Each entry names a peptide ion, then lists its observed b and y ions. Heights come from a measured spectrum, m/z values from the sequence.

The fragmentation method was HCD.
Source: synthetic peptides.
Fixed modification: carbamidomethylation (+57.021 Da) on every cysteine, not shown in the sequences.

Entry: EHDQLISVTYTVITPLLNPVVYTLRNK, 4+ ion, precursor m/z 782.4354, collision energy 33
147.113,4 [y1]
261.156,4 [y2]
267.109,10 [b2]
368.685,2 [b6^2]
382.136,5 [b3]
397.730,1 [y6^2]
412.201,5 [b7^2]
417.257,5 [y3]
461.735,2 [b8^2]
509.640,7 [y13^3]
510.194,13 [b4]
512.259,13 [b9^2]
530.341,4 [y4]
543.323,2 [y14^3]
545.324,13 [y9^2]
602.346,10 [y10^2]
623.278,33 [b5]
631.389,12 [y5]
644.314,5 [b11^2]
658.888,14 [y11^2]
715.430,6 [y12^2]
736.362,49 [b6]
763.956,100 [y13^2]
794.452,30 [y6]
814.480,44 [y14^2]
823.394,15 [b7]
871.022,20 [y15^2]
893.520,23 [y7]
920.556,5 [y16^2]
922.463,21 [b8]
971.080,5 [y17^2]
992.589,7 [y8]
1023.511,15 [b9]
1089.641,88 [y9]
1203.684,43 [y10]
1287.622,4 [b11]
1316.769,17 [y11]
1429.853,4 [y12]
1526.905,16 [y13]
1627.953,3 [y14]

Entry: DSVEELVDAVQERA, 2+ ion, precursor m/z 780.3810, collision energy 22
203.066,3 [b2]
246.156,13 [y2]
302.135,10 [b3]
375.199,18 [y3]
431.177,19 [b4]
500.775,1 [y9^2]
503.257,59 [y4]
560.220,30 [b5]
565.296,1 [y10^2]
602.326,29 [y5]
629.817,12 [y11^2]
673.304,42 [b6]
679.352,10 [y12^2]
735.857,15 [b13^2]
772.372,40 [b7]
788.390,100 [y7]
887.458,71 [y8]
958.436,24 [b9]
1000.542,35 [y9]
1057.505,22 [b10]
1129.585,24 [y10]
1185.563,3 [b11]
1258.627,16 [y11]
1314.606,3 [b12]
1357.696,1 [y12]

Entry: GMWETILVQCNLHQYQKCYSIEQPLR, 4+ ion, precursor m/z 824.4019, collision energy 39
175.119,100 [y1]
189.069,12 [b2]
288.203,12 [y2]
375.149,22 [b3]
385.256,45 [y3]
504.191,8 [b4]
513.314,47 [y4]
605.239,11 [b5]
642.357,55 [y5]
755.441,29 [y6]
842.473,60 [y7]
925.454,25 [y14^2]
1005.536,65 [y8]
1119.033,18 [y17^2]
1165.567,59 [y9]
1183.062,17 [y18^2]
1232.597,19 [y19^2]
1293.662,31 [y10]
1421.721,25 [y11]
1584.784,27 [y12]
1712.842,19 [y13]

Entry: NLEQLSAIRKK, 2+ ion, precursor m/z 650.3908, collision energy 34
147.113,9 [y1]
228.134,69 [b2]
275.208,5 [y2]
351.735,1 [y6^2]
357.177,41 [b3]
408.277,2 [y7^2]
431.309,18 [y3]
472.306,6 [y8^2]
485.235,16 [b4]
536.827,26 [y9^2]
544.393,13 [y4]
577.338,1 [b10^2]
593.369,14 [y10^2]
615.430,25 [y5]
702.462,100 [y6]
815.546,76 [y7]
943.605,84 [y8]
1025.574,4 [b9]
1072.647,83 [y9]
1153.669,7 [b10]

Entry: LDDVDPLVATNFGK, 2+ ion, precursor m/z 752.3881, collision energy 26
147.113,1 [y1]
204.134,4 [y2]
229.118,16 [b2]
344.145,55 [b3]
351.203,3 [y3]
425.245,2 [y8^2]
443.214,17 [b4]
465.246,6 [y4]
473.771,13 [y9^2]
531.285,4 [y10^2]
558.241,44 [b5]
566.293,12 [y5]
580.819,1 [y11^2]
637.330,40 [y6]
638.333,6 [y12^2]
655.293,2 [b6]
695.846,1 [y13^2]
736.399,15 [y7]
768.377,7 [b7]
849.483,5 [y8]
867.446,11 [b8]
938.483,3 [b9]
946.536,100 [y9]
1039.531,1 [b10]
1061.563,58 [y10]
1153.573,1 [b11]
1160.631,7 [y11]
1275.658,9 [y12]
1300.642,1 [b12]
1357.663,1 [b13]
1390.685,4 [y13]

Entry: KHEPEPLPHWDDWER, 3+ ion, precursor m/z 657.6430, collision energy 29
175.119,18 [y1]
266.161,23 [b2]
359.680,9 [b6^2]
395.204,32 [b3]
416.222,3 [b7^2]
490.241,27 [y3]
522.220,14 [y7^2]
533.277,12 [b9^2]
570.747,100 [y8^2]
605.268,17 [y4]
621.299,13 [b5]
626.317,4 [b10^2]
675.815,62 [y10^2]
720.295,19 [y5]
788.863,90 [y12^2]
831.436,26 [b7]
853.384,18 [y13^2]
906.374,63 [y6]
921.913,21 [y14^2]
1140.486,64 [y8]
1350.623,13 [y10]

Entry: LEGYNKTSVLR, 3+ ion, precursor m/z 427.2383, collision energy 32
175.119,75 [y1]
243.134,18 [b2]
288.203,12 [y2]
387.271,13 [y3]
409.248,14 [y7^2]
474.303,67 [y4]
519.291,52 [y9^2]
575.351,100 [y5]
583.812,27 [y10^2]
703.446,39 [y6]
817.489,34 [y7]

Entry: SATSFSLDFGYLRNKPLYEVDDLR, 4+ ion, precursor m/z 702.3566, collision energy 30
159.076,42 [b2]
175.119,7 [y1]
260.124,17 [b3]
288.203,100 [y2]
347.156,2 [b4]
403.230,7 [y3]
455.219,1 [y7^2]
494.225,1 [b5]
518.257,6 [y4]
544.302,1 [y13^3]
560.288,12 [y9^2]
617.325,9 [y5]
617.664,1 [y15^3]
624.335,1 [y10^2]
633.332,3 [b17^3]
666.686,14 [y16^3]
705.029,11 [y17^3]
742.723,13 [y18^3]
746.368,11 [y6]
759.407,2 [y12^2]
771.734,34 [y19^3]
820.757,24 [y20^3]
844.426,4 [b15^2]
849.767,16 [y21^3]
878.102,2 [b23^3]
883.450,10 [y22^3]
897.481,4 [y14^2]
909.431,12 [y7]
925.992,12 [y15^2]
999.526,12 [y16^2]
1022.515,4 [y8]
1057.039,19 [y17^2]
1113.581,7 [y18^2]
1119.568,14 [y9]
1157.097,12 [y19^2]
1230.632,3 [y20^2]

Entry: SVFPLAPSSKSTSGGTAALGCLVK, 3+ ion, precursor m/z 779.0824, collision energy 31
147.113,9 [y1]
187.108,35 [b2]
246.181,6 [y2]
334.176,13 [b3]
359.265,4 [y3]
416.241,1 [y8^2]
431.229,5 [b4]
519.296,3 [y4]
544.313,2 [b5]
576.317,23 [y5]
615.350,6 [b6]
689.401,14 [y6]
725.390,3 [y15^2]
760.439,19 [y7]
768.906,6 [y16^2]
788.404,3 [b17^2]
812.422,4 [y17^2]
831.476,11 [y8]
860.949,100 [y18^2]
896.467,44 [y19^2]
932.523,5 [y9]
953.009,15 [y20^2]
989.545,5 [y10]
1001.536,56 [y21^2]
1046.566,10 [y11]
1075.070,8 [y22^2]
1133.598,8 [y12]
1234.646,5 [y13]
1321.678,10 [y14]
1449.773,1 [y15]
1720.890,2 [y18]

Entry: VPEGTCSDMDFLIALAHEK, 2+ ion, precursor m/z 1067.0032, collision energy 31
147.113,3 [y1]
197.128,48 [b2]
276.155,28 [y2]
326.171,37 [b3]
383.193,13 [b4]
413.214,100 [y3]
484.251,89 [y4]
597.336,51 [y5]
644.271,9 [b6]
668.373,89 [y6]
781.457,37 [y7]
846.330,10 [b8]
894.541,20 [y8]
1041.609,25 [y9]
1092.397,18 [b10]
1156.636,15 [y10]
1239.466,13 [b11]
1287.677,15 [y11]
1402.703,13 [y12]
1489.736,13 [y13]
1649.755,11 [b15]
1649.766,11 [y14]

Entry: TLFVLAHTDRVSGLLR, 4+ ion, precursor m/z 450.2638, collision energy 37
175.119,32 [y1]
215.139,15 [b2]
288.203,1 [y2]
362.207,1 [b3]
385.219,15 [y10^3]
385.549,9 [b10^3]
400.759,25 [y7^2]
408.898,6 [y11^3]
446.593,8 [y12^3]
458.272,2 [y8^2]
458.309,2 [y4]
508.796,27 [y9^2]
545.341,8 [y5]
577.325,37 [y10^2]
577.819,16 [b10^2]
612.844,61 [y11^2]
644.409,9 [y6]
669.386,100 [y12^2]
718.920,23 [y13^2]
792.454,2 [y14^2]
800.510,2 [y7]

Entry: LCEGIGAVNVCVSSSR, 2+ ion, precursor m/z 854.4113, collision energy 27
175.119,3 [y1]
262.151,2 [y2]
274.122,24 [b2]
349.183,4 [y3]
403.165,9 [b3]
436.215,18 [y4]
460.186,28 [b4]
535.283,6 [y5]
568.280,1 [y11^2]
573.270,12 [b5]
624.822,1 [y12^2]
630.292,3 [b6]
653.333,2 [y13^2]
695.314,26 [y6]
701.329,6 [b7]
717.854,6 [y14^2]
794.383,10 [y7]
797.869,3 [y15^2]
800.397,5 [b8]
908.425,43 [y8]
914.440,2 [b9]
1007.494,31 [y9]
1013.508,5 [b10]
1078.531,17 [y10]
1135.552,100 [y11]
1173.539,1 [b11]
1248.636,9 [y12]
1272.608,2 [b12]
1305.658,21 [y13]
1434.701,19 [y14]